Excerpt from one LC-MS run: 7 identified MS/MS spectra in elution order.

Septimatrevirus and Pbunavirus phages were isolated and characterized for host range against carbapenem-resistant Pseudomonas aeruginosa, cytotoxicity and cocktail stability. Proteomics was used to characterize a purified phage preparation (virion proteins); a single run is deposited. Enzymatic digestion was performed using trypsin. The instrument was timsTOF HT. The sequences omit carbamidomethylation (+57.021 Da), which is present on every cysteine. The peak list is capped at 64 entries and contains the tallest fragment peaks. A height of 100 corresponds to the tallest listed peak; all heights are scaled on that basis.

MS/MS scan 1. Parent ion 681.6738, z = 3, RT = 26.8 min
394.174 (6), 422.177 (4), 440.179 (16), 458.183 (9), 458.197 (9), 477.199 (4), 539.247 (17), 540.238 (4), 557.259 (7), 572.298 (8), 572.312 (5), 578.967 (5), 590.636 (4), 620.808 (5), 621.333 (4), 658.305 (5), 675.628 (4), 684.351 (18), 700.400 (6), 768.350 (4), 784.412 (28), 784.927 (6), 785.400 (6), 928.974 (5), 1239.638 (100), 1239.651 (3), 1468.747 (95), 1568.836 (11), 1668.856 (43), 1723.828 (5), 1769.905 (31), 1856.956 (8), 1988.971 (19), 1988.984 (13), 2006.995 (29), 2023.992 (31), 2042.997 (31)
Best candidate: EGSTTVTQPADQQKPEAQK
How sure: 99%
PTMs: none | Calculated mass: 2041.9916 Da | Precursor error: +3.9 ppm | Observed mass: 2042.000 Da
Peak labels:
* 1239.64 = y11
* 1468.75 = y13
* 1668.86 = y15
* 1769.91 = y16
* 2043.00 = prec
* 784.41 = y14²⁺
* 684.35 = y12²⁺
* 458.18 = b5-H2O
* 572.30 = y5
* 1856.96 = y17
* 557.26 = b6-H2O
* 700.40 = y6
* 658.31 = b7-H2O
* 928.97 = y17²⁺

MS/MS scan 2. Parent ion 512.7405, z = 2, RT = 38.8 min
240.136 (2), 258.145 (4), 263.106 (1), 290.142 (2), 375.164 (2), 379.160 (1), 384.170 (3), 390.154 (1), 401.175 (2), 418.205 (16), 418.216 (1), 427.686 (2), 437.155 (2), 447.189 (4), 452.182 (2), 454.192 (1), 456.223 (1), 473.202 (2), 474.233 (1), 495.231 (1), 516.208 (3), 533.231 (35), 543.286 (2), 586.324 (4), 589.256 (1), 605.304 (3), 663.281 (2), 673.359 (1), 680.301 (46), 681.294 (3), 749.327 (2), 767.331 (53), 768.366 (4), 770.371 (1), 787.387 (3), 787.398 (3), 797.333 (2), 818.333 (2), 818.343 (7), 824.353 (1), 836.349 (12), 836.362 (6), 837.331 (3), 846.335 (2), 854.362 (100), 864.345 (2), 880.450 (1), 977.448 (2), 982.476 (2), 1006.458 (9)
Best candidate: GLSSFDQDR
How sure: 99%
PTMs: none | Calculated mass: 1023.4621 Da | Precursor error: +4.2 ppm | Observed mass: 1023.466 Da
Peak labels:
* 854.36 = y7
* 767.33 = y6
* 680.30 = y5
* 533.23 = y4
* 418.21 = y3
* 836.35 = y7-H2O
* 258.15 = b3
* 516.21 = y4-NH3
* 384.17 = y6²⁺
* 837.33 = y7-NH3
* 749.33 = y6-H2O
* 427.69 = y7²⁺
* 375.16 = y6-H2O²⁺
* 401.18 = y3-NH3
* 240.14 = b3-H2O
* 474.23 = b5-H2O
* 589.26 = b6-H2O

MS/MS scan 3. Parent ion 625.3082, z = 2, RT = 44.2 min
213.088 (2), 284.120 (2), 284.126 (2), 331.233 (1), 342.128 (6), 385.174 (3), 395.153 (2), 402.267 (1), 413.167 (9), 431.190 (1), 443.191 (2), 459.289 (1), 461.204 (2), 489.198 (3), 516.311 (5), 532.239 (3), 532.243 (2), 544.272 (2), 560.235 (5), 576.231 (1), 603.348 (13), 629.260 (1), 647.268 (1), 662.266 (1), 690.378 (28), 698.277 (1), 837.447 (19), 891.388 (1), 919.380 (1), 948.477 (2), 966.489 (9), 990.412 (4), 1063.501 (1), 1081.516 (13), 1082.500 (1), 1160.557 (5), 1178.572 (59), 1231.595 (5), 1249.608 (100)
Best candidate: APDEFSSGGAALK
How sure: 99%
PTMs: none | Calculated mass: 1248.5986 Da | Precursor error: +2.6 ppm | Observed mass: 1248.602 Da
Peak labels:
* 1249.61 = prec
* 1178.57 = y12
* 690.38 = y8
* 837.45 = y9
* 603.35 = y7
* 1081.52 = y11
* 413.17 = b4
* 966.49 = y10
* 342.13 = int(PDE)
* 1160.56 = y12-H2O
* 560.24 = b5
* 516.31 = y6
* 990.41 = b11
* 385.17 = a4
* 489.20 = int(PDEF)
* 532.24 = a5
* 395.15 = b4-H2O
* 284.13 = b3
* 948.48 = y10-H2O
* 213.09 = int(PD)
* 1063.50 = y11-H2O
* 647.27 = b6
* 576.23 = int(PDEFS)
* 919.38 = b10
* 402.27 = y4
* 331.23 = y3
* 459.29 = y5
* 891.39 = a10
* 629.26 = b6-H2O

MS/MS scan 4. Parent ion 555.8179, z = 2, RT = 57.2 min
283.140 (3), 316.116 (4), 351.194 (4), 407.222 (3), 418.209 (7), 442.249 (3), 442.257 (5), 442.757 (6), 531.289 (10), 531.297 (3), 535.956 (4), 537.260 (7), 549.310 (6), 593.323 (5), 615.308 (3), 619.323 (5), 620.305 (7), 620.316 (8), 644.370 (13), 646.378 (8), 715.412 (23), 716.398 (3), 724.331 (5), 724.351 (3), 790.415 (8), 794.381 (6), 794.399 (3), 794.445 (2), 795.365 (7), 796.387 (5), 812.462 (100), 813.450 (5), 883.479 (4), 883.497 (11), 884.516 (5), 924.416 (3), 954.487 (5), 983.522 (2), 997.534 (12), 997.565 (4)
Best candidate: LNAPALLNER
How sure: 99%
PTMs: none | Calculated mass: 1109.6193 Da | Precursor error: +1.7 ppm | Observed mass: 1109.621 Da
Peak labels:
* 812.46 = y7
* 715.41 = y6
* 644.37 = y5
* 997.53 = y9
* 883.50 = y8
* 531.29 = y4
* 418.21 = y3
* 442.26 = y8²⁺
* 283.14 = int(NAP)
* 794.45 = y7-H2O

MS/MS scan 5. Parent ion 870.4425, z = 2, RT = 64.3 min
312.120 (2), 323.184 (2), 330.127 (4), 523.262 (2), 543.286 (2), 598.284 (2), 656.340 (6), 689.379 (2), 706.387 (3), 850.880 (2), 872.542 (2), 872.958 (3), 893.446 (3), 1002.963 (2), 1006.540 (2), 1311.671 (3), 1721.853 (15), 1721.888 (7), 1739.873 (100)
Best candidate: EAEVPAHLLEQSFNR
How sure: 90%
PTMs: none | Calculated mass: 1738.8638 Da | Precursor error: +3.8 ppm | Observed mass: 1738.870 Da
Peak labels:
* 1739.87 = prec
* 656.34 = y11²⁺
* 330.13 = b3
* 1311.67 = y11
* 893.45 = y7
* 523.26 = y4
* 1006.54 = y8
* 312.12 = b3-H2O

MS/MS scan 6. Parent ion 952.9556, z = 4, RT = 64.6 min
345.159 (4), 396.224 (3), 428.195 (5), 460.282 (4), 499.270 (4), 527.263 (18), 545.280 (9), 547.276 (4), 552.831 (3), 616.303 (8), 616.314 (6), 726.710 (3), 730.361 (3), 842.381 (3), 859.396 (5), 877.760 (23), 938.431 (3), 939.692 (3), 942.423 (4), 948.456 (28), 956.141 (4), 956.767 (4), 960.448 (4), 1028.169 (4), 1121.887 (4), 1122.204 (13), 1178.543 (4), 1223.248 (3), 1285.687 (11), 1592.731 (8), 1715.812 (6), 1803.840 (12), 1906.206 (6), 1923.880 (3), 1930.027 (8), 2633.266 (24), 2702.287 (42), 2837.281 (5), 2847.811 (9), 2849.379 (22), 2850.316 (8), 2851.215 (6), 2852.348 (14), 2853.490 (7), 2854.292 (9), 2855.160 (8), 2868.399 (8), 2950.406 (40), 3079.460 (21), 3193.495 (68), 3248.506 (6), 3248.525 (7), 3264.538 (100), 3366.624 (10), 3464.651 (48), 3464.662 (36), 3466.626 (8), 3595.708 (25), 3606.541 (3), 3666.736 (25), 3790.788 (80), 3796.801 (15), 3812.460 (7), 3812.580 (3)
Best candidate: AAAMTVANETFAPEGGDMDIRPYDGGRLETPDQGKK
How sure: 90%
PTMs: none | Calculated mass: 3807.7832 Da | Precursor error: +2.6 ppm | Observed mass: 3807.793 Da
Peak labels:
* 3264.54 = y30
* 3193.50 = y29
* 3464.65 = y32
* 2702.29 = y25
* 2950.41 = y27
* 948.46 = prec-H2O⁴⁺
* 3595.71 = y33
* 3666.74 = y34
* 877.76 = y24³⁺
* 2849.38 = y26
* 3079.46 = y28
* 527.26 = b6-H2O
* 1285.69 = y12
* 545.28 = b6
* 1930.03 = y17
* 616.31 = b7
* 859.40 = b9
* 428.20 = b5-H2O
* 942.42 = b10-H2O
* 460.28 = y4
* 499.27 = y9-H2O²⁺
* 345.16 = b4
* 960.45 = b10
* 1121.89 = y31³⁺
* 1178.54 = b12
* 842.38 = b9-NH3
* 730.36 = b8

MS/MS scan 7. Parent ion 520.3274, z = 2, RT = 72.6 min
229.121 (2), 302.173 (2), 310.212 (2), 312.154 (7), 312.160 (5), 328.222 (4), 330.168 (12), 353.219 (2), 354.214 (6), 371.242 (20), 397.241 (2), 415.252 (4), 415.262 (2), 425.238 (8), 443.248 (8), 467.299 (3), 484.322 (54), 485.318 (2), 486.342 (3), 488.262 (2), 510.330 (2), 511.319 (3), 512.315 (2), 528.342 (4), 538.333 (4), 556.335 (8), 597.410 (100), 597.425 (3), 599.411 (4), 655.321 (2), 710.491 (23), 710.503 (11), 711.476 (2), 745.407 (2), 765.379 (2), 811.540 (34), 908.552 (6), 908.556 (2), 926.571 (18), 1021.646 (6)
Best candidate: LDTLILPVR
How sure: 99%
PTMs: none | Calculated mass: 1038.6437 Da | Precursor error: -3.3 ppm | Observed mass: 1038.640 Da
Peak labels:
* 597.41 = y5
* 484.32 = y4
* 811.54 = y7
* 710.49 = y6
* 371.24 = y3
* 926.57 = y8
* 330.17 = b3
* 443.25 = b4
* 425.24 = b4-H2O
* 556.34 = b5
* 312.15 = b3-H2O
* 354.21 = y3-NH3
* 528.34 = a5
* 538.33 = b5-H2O
* 328.22 = int(TLI)
* 511.32 = prec-H2O²⁺
* 467.30 = y4-NH3
* 310.21 = int(LPV)
* 908.56 = y8-H2O
* 302.17 = a3
* 229.12 = b2